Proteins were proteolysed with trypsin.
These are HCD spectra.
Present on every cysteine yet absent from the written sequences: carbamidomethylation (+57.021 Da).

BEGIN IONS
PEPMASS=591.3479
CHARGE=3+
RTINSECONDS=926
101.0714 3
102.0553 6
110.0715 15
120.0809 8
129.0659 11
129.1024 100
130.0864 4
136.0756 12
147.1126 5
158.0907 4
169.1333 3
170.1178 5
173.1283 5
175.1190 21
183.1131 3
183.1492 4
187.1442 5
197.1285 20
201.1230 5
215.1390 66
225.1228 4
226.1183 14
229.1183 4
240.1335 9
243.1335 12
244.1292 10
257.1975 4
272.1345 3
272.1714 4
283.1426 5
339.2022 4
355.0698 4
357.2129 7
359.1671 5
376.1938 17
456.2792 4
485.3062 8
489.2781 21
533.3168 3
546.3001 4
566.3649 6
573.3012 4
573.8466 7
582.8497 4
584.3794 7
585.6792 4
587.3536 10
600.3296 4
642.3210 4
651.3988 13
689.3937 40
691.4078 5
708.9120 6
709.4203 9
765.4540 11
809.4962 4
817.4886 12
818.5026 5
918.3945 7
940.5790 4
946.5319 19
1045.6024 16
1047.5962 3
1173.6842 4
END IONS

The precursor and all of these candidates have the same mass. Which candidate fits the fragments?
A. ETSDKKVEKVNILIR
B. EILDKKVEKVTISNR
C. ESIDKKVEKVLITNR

B - EILDKKVEKVTISNR. Matched b and y fragment ions: 1 for A, 13 for B and 1 for C.

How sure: 99%
Annotated peaks:
  102.06 a1+
  158.09 y1-NH3+
  173.13 internal VT-CO
  175.12 y1+
  183.11 internal VT-H2O
  201.12 internal VT
  215.14 a2+
  225.12 b2-H2O+
  229.12 internal LD
  243.13 b2+
  244.13 internal DK
  257.20 internal KK
  272.13 y2-NH3+
  357.21 internal LDK
  359.17 y3-NH3+
  376.19 y3+
  456.28 internal VEKV
  485.31 internal LDKK
  489.28 y4+
  533.32 b9-H2O++
  573.30 y5-NH3+
  582.85 b10-H2O++
  587.35 y10++
  651.40 y11++
  689.39 y6+
  708.91 y12++
  709.42 b6-H2O+
  765.45 y13++
  817.49 y7+
  946.53 y8+
  1045.60 y9+
  1173.68 y10+